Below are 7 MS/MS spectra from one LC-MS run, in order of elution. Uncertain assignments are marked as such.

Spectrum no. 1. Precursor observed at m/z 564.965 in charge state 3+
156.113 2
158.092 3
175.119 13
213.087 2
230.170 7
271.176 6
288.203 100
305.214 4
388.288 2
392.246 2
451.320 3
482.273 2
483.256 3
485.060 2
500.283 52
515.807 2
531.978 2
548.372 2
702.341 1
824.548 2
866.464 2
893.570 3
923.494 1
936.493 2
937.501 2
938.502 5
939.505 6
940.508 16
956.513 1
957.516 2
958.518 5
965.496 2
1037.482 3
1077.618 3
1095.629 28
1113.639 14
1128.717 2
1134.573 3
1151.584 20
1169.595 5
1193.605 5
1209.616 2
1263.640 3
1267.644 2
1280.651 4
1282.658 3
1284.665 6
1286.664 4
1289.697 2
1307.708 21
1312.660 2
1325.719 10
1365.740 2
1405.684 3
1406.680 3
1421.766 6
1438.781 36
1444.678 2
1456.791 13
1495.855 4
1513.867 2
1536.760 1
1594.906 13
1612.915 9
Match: [TMTpro]-SK[TMTpro]S[Phospho]SDPDLR
Probability correct: 95%
Ions assigned: 175.119 = y(1), 288.203 = y(2), 500.283 = y(4), 702.341 = y(6), 392.246 = b(1), 824.548 = b(2), 1193.605 = b(5), 1405.684 = b(7), 158.092 = y(1)-NH3, 271.176 = y(2)-NH3, 482.273 = y(4)-H2O, 483.256 = y(4)-NH3, 893.570 = b(3)-H3PO4, 1095.629 = b(5)-H3PO4, 1307.708 = b(7)-H3PO4, 213.087 = DP internal, 305.214 = intact tag, 1406.680 = b(7) 13C

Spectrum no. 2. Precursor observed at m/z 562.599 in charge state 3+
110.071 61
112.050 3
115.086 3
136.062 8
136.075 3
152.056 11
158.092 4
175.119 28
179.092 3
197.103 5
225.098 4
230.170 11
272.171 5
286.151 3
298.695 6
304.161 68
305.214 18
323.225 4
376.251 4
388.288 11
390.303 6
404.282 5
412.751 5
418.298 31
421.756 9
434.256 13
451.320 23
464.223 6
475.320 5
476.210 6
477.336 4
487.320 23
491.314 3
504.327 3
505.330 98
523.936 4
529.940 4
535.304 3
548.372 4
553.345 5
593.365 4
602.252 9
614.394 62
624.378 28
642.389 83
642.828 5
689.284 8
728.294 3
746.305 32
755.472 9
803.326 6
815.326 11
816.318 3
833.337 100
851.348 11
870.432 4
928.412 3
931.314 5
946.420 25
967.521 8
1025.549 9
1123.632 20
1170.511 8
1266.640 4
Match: [TMTpro]-ISHLSGSGS[Phospho]GDER
Probability correct: 85%
Not ruled out: [TMTpro]-ISHLSGS[Phospho]GSGDER, 15%
The peaks do not settle the modification site.
Ions assigned for the leading candidate: 175.119 = y(1), 304.161 = y(2), 476.210 = y(4), 931.314 = y(9), 418.298 = b(1), 505.330 = b(2), 642.389 = b(3), 755.472 = b(4), 421.756 = b(5)^2, 158.092 = y(1)-NH3, 286.151 = y(2)-H2O, 602.252 = y(6)-H3PO4, 689.284 = y(7)-H3PO4, 746.305 = y(8)-H3PO4, 833.337 = y(9)-H3PO4, 946.420 = y(10)-H3PO4, 1170.511 = y(12)-H3PO4, 487.320 = b(2)-H2O, 624.378 = b(3)-H2O, 412.751 = b(5)-H2O^2, 642.828 = b(11)-H3PO4^2, 390.303 = a(1), 477.336 = a(2), 614.394 = a(3), 529.940 = precursor-H3PO4^3, 197.103 = SH-CO internal, 225.098 = SH internal, 110.071 = imm(H), 305.214 = intact tag

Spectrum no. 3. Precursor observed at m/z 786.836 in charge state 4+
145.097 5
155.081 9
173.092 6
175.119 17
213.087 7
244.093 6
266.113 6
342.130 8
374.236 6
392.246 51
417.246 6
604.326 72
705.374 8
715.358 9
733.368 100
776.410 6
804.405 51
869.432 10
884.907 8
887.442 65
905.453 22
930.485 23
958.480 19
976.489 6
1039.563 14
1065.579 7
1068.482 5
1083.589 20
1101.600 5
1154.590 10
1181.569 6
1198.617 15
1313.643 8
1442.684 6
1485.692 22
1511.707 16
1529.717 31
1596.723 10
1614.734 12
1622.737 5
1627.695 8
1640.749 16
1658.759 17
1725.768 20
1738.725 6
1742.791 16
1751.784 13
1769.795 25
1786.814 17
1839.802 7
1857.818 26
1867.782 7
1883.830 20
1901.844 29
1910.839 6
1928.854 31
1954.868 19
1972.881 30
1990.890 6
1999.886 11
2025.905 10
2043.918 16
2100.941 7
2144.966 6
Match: [TMTpro]-SPDEATAADQESEDDLS[Phospho]ASRTS[Phospho]LER
Probability correct: 20%
Not ruled out: [TMTpro]-SPDEATAADQESEDDLSAS[Phospho]RTS[Phospho]LER, 15%; [TMTpro]-SPDEATAADQESEDDLS[Phospho]AS[Phospho]RTSLER, 10%; [TMTpro]-SPDEATAADQESEDDLSASRT[Phospho]S[Phospho]LER, 10%
The peaks do not settle the modification site.
Ions assigned for the leading candidate: 175.119 = y(1), 417.246 = y(3), 392.246 = b(1), 604.326 = b(3), 733.368 = b(4), 804.405 = b(5), 905.453 = b(6), 976.489 = b(7), 1068.482 = y(9)-H3PO4, 1181.569 = y(10)-H3PO4, 1627.695 = y(14)-H3PO4, 715.358 = b(4)-H2O, 887.442 = b(6)-H2O, 958.480 = b(7)-H2O, 705.374 = a(4), 776.410 = a(5), 145.097 = AT-CO internal, 155.081 = AT-H2O internal, 173.092 = AT internal, 213.087 = PD internal, 244.093 = DQ internal, 342.130 = PDE internal

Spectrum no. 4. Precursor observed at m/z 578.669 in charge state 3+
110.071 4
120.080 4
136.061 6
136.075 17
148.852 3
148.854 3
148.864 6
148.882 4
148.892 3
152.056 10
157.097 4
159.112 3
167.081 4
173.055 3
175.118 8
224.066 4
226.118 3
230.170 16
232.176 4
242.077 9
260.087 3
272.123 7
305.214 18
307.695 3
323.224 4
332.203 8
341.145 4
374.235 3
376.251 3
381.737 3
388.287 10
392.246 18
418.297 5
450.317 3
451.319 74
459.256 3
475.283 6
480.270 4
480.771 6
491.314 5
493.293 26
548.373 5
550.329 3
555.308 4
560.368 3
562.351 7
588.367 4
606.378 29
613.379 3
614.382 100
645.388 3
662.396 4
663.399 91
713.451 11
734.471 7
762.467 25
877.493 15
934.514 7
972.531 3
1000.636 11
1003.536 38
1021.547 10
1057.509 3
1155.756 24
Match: [TMTpro]-STIGVDGSVYK[TMTpro]
Probability correct: 99%
Ions assigned: 451.319 = y(1), 614.382 = y(2), 307.695 = y(2)^2, 713.451 = y(3), 972.531 = y(6), 392.246 = b(1), 493.293 = b(2), 606.378 = b(3), 663.399 = b(4), 762.467 = b(5), 877.493 = b(6), 934.514 = b(7), 1021.547 = b(8), 475.283 = b(2)-H2O, 588.367 = b(3)-H2O, 645.388 = b(4)-H2O, 1003.536 = b(8)-H2O, 734.471 = a(5), 157.097 = GV internal, 173.055 = DG internal, 242.077 = DGS-H2O internal, 260.087 = DGS internal, 272.123 = GVD internal, 136.075 = imm(Y), 305.214 = intact tag

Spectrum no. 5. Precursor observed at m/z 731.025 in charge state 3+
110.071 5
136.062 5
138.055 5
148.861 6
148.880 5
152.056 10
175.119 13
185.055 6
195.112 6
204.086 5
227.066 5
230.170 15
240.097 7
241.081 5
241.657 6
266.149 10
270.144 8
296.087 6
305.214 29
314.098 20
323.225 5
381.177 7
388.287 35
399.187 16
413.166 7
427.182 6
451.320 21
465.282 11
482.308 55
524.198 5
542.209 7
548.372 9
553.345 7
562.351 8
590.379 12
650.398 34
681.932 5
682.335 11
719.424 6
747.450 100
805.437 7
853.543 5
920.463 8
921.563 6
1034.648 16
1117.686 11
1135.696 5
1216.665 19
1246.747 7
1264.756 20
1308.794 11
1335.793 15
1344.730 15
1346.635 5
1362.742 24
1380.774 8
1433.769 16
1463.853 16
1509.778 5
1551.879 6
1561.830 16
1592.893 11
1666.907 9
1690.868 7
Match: [Acetyl]-S[Phospho]DSLDNEEK[TMTpro]PPAPPLR
Probability correct: 65%
Not ruled out: [Acetyl]-SDS[Phospho]LDNEEK[TMTpro]PPAPPLR, 30%
The peaks do not settle the modification site.
Ions assigned for the leading candidate: 175.119 = y(1), 482.308 = y(4), 241.657 = y(4)^2, 553.345 = y(5), 650.398 = y(6), 747.450 = y(7), 590.379 = y(8)^2, 1308.794 = y(9), 719.424 = y(10)^2, 1551.879 = y(11), 1666.907 = y(12), 465.282 = y(4)-NH3, 227.066 = b(2)-H3PO4, 314.098 = b(3)-H3PO4, 427.182 = b(4)-H3PO4, 542.209 = b(5)-H3PO4, 1346.635 = b(9)-H3PO4, 266.149 = PPA internal, 805.437 = NEEK[TMTpro] internal, 305.214 = intact tag

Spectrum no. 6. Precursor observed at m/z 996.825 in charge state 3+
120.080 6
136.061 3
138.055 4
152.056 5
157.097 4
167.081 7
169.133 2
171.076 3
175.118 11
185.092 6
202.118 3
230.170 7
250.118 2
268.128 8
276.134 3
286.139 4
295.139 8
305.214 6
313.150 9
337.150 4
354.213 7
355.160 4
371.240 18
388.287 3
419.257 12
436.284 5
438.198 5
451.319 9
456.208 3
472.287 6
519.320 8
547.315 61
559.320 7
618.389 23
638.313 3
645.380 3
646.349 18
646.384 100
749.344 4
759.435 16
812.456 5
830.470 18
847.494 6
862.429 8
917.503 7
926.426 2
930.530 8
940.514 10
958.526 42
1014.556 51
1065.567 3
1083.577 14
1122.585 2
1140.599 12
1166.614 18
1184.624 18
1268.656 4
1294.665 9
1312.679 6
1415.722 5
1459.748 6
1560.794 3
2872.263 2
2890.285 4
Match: [TMTpro]-NQVPSQPSTSTFQTS[Phospho]PSALSSTPVR
Probability correct: 98%
Ions assigned: 175.118 = y(1), 371.240 = y(3), 472.287 = y(4), 559.320 = y(5), 646.349 = y(6), 759.435 = y(7), 917.503 = y(9), 1014.556 = y(10), 419.257 = b(1), 547.315 = b(2), 646.384 = b(3), 830.470 = b(5), 958.526 = b(6), 354.213 = y(3)-NH3, 1083.577 = y(11)-H3PO4, 1184.624 = y(12)-H3PO4, 1459.748 = y(14)-H3PO4, 812.456 = b(5)-H2O, 940.514 = b(6)-H2O, 1312.679 = b(10)-H2O, 1560.794 = b(12)-H2O, 519.320 = a(2), 618.389 = a(3), 930.530 = a(6), 157.097 = PS-CO internal, 167.081 = PS-H2O internal, 185.092 = PS internal, 268.128 = PST-H2O internal, 276.134 = FQ internal, 286.139 = PST internal, 295.139 = PSQ-H2O internal, 313.150 = PSQ internal, 120.080 = imm(F), 305.214 = intact tag

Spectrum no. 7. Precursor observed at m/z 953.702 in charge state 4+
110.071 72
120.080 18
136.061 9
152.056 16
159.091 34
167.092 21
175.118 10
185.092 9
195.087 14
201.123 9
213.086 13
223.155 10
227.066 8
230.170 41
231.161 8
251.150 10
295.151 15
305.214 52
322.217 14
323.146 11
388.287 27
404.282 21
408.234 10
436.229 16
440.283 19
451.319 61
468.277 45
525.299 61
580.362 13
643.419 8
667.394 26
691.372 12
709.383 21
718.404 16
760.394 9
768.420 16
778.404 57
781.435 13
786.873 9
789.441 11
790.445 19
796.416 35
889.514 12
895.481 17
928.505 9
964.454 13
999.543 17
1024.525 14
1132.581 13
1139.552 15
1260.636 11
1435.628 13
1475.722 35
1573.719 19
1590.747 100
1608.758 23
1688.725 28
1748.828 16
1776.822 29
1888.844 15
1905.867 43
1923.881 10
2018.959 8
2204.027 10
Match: [TMTpro]-RLS[Phospho]ENNC[Carbamidomethyl]SLDDWEIGAGHLSSSAFNSEK[TMTpro]
Probability correct: 70%
Not ruled out: [TMTpro]-RLSENNC[Carbamidomethyl]S[Phospho]LDDWEIGAGHLSSSAFNSEK[TMTpro], 25%
The peaks do not settle the modification site.
Ions assigned for the leading candidate: 451.319 = y(1), 580.362 = y(2), 667.394 = y(3), 781.435 = y(4), 928.505 = y(5), 999.543 = y(6), 1260.636 = y(9), 231.161 = b(1)^2, 1688.725 = b(11), 643.419 = b(3)-H3PO4, 322.217 = b(3)-H3PO4^2, 1475.722 = b(10)-H3PO4, 1590.747 = b(11)-H3PO4, 1776.822 = b(12)-H3PO4, 1905.867 = b(13)-H3PO4, 2018.959 = b(14)-H3PO4, 2204.027 = b(17)-H3PO4, 167.092 = GH-CO internal, 195.087 = GH internal, 201.123 = SL internal, 223.155 = HL-CO internal, 251.150 = HL internal, 323.146 = GAGH internal, 110.071 = imm(H), 120.080 = imm(F), 159.091 = imm(W), 305.214 = intact tag

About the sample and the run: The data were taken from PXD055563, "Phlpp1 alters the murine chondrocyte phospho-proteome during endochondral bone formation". Biological source: Mus musculus. Recorded for this sample: material: chondrocytes; extract: phosphopeptide enriched (Fe-NTA); fraction: 07. Digest: trypsin. Measurements were performed with Orbitrap Fusion Lumos as the instrument.